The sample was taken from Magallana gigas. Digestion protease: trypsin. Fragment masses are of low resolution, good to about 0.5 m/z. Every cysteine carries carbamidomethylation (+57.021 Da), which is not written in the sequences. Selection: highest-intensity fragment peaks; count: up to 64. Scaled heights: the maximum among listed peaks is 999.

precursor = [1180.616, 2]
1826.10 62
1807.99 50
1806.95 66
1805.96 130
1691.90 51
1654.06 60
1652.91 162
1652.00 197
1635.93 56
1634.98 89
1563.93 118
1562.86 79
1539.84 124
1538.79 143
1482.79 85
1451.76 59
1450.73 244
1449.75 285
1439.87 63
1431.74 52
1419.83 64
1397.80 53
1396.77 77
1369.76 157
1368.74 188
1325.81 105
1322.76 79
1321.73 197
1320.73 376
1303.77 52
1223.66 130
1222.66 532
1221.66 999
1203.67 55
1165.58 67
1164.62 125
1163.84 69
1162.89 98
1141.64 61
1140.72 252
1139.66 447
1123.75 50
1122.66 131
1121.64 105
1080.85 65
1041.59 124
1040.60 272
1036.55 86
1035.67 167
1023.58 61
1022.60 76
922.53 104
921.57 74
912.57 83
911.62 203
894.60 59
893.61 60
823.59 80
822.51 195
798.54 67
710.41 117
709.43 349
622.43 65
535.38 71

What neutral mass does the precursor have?
2359.217 Da, which is the difference m/z − 1.00728 multiplied by 2.

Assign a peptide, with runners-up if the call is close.
VTQLLDQLEVGENVISSSVDSK (99%)

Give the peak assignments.
535.38: y5
622.43: y6
709.43: y7
822.51: y8
921.57: y9
1035.67: y10
1164.62: y11
1221.66: y12
1320.73: y13
1449.75: y14
1562.86: y15
1805.96: y17
1080.85: y20 2+
798.54: b7
911.62: b8
1040.60: b9
1139.66: b10
1325.81: b12
1439.87: b13
1538.79: b14
1652.00: b15
1826.10: b17
1203.67: y12-H2O
1303.77: y13-NH3
1431.74: y14-H2O
893.61: b8-H2O
1022.60: b9-H2O
1121.64: b10-H2O
1122.66: b10-NH3
1634.98: b15-NH3
710.41: y7 isotope
823.59: y8 isotope
912.57: b8 isotope
1036.55: y10 isotope
1041.59: b9 isotope
1123.75: b10-NH3 isotope
1140.72: b10 isotope
1165.58: y11 isotope
1222.66: y12 isotope
1321.73: y13 isotope
1450.73: y14 isotope
1539.84: b14 isotope
1635.93: b15-NH3 isotope
1652.91: b15 isotope
1806.95: y17 isotope